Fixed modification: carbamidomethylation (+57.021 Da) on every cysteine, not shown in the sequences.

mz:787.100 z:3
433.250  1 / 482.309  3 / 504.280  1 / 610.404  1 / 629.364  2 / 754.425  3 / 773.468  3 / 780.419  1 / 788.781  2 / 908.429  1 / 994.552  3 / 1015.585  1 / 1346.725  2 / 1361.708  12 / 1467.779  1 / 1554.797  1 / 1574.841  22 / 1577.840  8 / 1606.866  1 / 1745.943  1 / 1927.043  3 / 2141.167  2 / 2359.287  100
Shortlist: {"FAK(+86.04)ALHGEQYLELYKPLPR": 0.40}
Peak identities: {"b3": 433.250, "y4": 482.309, "b4": 504.280, "y5": 610.404, "b6": 754.425, "y6": 773.468, "y8": 1015.585, "y16": 1927.043, "y17": 2141.167, "parent": 2359.287}

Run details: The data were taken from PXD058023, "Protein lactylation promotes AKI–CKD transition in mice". In terms of species, the sample is from Mus musculus. Sample conditions: material: kidney. Protease for the digest: trypsin. Mass spectrometer: timsTOF Pro. These are deconvoluted peaks, so an ion of higher charge, the precursor included, can appear at its 1+ m/z.